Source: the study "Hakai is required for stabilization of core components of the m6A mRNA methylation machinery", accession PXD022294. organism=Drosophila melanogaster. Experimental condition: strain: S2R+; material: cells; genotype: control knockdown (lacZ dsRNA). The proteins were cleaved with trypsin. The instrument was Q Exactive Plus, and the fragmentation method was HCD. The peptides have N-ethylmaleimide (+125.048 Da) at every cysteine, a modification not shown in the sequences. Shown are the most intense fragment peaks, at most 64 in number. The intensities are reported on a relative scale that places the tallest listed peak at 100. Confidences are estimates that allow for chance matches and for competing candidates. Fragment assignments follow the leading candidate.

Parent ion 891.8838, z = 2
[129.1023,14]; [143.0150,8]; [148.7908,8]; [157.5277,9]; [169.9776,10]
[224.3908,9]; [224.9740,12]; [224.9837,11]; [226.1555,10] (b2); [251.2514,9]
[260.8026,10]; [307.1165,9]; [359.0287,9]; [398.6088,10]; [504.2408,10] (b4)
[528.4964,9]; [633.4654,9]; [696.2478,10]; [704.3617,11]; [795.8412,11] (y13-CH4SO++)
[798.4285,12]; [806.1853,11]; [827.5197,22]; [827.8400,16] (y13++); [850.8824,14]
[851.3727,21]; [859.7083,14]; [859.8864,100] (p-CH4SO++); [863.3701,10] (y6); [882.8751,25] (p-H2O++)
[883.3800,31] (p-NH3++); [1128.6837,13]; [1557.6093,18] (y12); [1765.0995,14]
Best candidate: KPYDTDAEYM(ox)NYTR
Assignment confidence: 90%
Modified residues: oxidation on M10
Theoretical neutral mass: 1781.7567 Da
Precursor mass error: -2.0 ppm
Matched intensity: 44%
Backbone bonds with an ion: 4 of 13
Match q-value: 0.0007
Protein: Protein flightless-1 (fliI, Q24020)
Protein positions: 1140-1153